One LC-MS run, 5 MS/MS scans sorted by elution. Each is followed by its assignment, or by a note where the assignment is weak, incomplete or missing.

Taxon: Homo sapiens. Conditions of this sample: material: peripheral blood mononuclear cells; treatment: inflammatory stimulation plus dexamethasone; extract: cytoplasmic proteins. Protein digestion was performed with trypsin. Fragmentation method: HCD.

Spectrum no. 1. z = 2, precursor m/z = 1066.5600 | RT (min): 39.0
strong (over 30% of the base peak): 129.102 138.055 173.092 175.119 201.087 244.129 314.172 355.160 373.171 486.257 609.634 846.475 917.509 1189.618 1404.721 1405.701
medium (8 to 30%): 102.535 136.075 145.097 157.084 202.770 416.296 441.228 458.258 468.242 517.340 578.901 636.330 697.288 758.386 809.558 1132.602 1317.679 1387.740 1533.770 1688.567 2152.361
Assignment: TAAELLQSQGSQAGGSQTLKR selected as M+1 - 90%
Formula: C87H151N29O33
Neutral mass: 2131.105 Da (M+1 peak)
Fragment ions: 175.119 y1, 416.296 y3, 517.340 y4, 846.475 y8, 917.509 y9, 1132.602 y11, 1189.618 y12, 1317.679 y13, 1404.721 y14, 173.092 b2, 244.129 b3, 373.171 b4, 486.257 b5, 758.386 y15-17^2+, 355.160 b4-18, 468.242 b5-18, 145.097 a2, 458.258 a5, 201.087 AE internal, 314.172 AEL internal

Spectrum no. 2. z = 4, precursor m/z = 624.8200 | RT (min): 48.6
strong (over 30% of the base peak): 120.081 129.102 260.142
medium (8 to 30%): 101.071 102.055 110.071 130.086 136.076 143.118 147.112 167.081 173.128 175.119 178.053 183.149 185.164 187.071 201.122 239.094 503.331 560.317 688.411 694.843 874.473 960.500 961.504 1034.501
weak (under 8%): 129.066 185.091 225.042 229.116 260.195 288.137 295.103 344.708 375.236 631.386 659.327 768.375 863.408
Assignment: KVEEDEAGGRFVAFSGEGQSLRK - 90%
Formula: C107H170N32O37
Neutral mass: 2495.251 Da
Fragment ions: 147.112 y1, 503.331 y4, 631.386 y5, 688.411 y6, 344.708 y6^2+, 874.473 y8, 961.504 y9, 659.327 b12^2+, 694.843 b13^2+, 768.375 b14^2+, 129.102 y1-18, 130.086 y1-17, 101.071 imm(Q), 102.055 imm(E), 120.081 imm(F)

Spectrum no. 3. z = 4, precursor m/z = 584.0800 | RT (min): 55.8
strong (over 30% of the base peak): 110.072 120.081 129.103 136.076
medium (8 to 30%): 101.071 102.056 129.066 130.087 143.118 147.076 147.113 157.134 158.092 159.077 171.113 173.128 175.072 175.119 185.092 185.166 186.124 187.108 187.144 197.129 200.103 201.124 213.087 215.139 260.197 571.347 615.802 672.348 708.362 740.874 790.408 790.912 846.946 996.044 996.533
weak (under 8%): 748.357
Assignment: KTIAQVLVHLHRNDYVAAER - 90%
Formula: C103H169N33O29
Neutral mass: 2332.291 Da
Fragment ions: 175.119 y1, 708.362 y6, 615.802 y10^2+, 672.348 y11^2+, 740.874 y12^2+, 790.408 y13^2+, 846.946 y14^2+, 996.044 y17^2+, 158.092 y1-17, 101.071 imm(Q), 102.056 imm(E), 110.072 imm(H), 136.076 imm(Y), 790.912 y13^2+ isotope

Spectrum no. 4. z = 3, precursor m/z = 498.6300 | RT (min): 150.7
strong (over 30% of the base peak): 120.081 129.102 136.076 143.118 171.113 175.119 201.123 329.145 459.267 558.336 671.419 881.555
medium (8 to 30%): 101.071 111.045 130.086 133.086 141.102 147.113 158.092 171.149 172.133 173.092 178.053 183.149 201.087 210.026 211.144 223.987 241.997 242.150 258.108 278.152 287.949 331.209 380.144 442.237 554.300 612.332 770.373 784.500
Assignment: AVAEQIPLLVQGVR selected as M+1 - 80%; AVAEQ[+0.9840]IPLLVQGVR - 10%
Neutral mass: 1492.868 Da (M+1 peak)
Fragment ions, taking the likeliest candidate: 175.119 y1, 331.209 y3, 459.267 y4, 558.336 y5, 671.419 y6, 784.500 y7, 881.555 y8, 171.113 b2, 242.150 b3, 612.332 b6, 158.092 y1-17, 442.237 y4-17, 143.118 a2, 173.092 AE-28 internal, 183.149 IP-28 internal, 201.087 AE internal, 211.144 IP internal, 258.108 EQ internal, 329.145 AEQ internal, 101.071 imm(Q)

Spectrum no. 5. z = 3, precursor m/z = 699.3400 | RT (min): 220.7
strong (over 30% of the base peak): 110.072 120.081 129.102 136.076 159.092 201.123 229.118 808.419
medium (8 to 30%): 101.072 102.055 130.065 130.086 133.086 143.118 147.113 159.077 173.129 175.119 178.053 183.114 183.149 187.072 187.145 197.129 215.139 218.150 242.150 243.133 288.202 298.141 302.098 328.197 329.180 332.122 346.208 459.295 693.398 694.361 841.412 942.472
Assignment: LTLEGC[+57.0215]SIDADIDSFIQAK - 90%
Formula: C90H146N22O33S
Neutral mass: 2094.998 Da
Fragment ions: 147.113 y1, 218.150 y2, 346.208 y3, 459.295 y4, 693.398 y6, 808.419 y7, 215.139 b2, 129.102 y1-18, 130.086 y1-17, 201.123 y2-17, 328.197 y3-18, 329.180 y3-17, 197.129 b2-18, 187.145 a2, 302.098 DAD internal, 101.072 imm(Q), 102.055 imm(E), 120.081 imm(F)